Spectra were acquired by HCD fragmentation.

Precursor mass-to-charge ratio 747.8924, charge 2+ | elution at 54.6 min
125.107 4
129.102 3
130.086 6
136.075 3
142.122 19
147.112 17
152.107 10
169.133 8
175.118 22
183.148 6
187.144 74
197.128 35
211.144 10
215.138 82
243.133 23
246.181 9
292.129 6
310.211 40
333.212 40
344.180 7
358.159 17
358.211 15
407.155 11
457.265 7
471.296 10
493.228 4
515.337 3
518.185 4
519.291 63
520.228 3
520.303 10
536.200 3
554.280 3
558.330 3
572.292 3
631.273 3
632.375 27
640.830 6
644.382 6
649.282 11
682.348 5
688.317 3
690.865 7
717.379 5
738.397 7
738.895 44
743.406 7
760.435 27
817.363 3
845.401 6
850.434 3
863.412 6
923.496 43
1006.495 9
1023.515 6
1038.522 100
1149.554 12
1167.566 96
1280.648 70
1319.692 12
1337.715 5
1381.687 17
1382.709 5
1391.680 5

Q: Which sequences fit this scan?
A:
1) LTLEDYQIWSVK, probability 99%

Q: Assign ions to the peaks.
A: y1 +K (147.11), y2 +V (246.18), y3 +S (333.21), y4 +W (519.29), y5 +I (632.38), y6 +Q (760.44), y7 +Y (923.50), y8 +D (1038.52), y9 +E (1167.57), y10 +L (1280.65), y10++ (640.83), y11 +T (1381.69), b2 +LT (215.14), b4 +LE (457.27), b5 +D (572.29), b7 +YQ (863.41), y1-H2O (129.10), y1-NH3 (130.09), y6-NH3 (743.41), y9-H2O (1149.55), y11-H2O++ (682.35), b2-H2O (197.13), b3-H2O (310.21), b5-H2O (554.28), b7-H2O (845.40), a2 (187.14), parent-H2O++ (738.90), internal-LE (243.13), internal-YQ (292.13), internal-TLE (344.18), internal-LED (358.16), internal-DYQ (407.16), internal-EDYQ (536.20), imm Y (136.08)

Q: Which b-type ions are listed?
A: b2, b4, b5 and b7.

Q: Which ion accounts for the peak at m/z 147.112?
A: The peak at m/z 147.112 comes from y1, that is, the last residue (K), charge 1+.

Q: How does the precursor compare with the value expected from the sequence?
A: Compared with the calculated m/z (747.8956), the error amounts to -4.2 ppm.

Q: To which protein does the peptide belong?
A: Ubiquitin carboxyl-terminal hydrolase 32 (USP32, Q8NFA0), residues 334 to 345.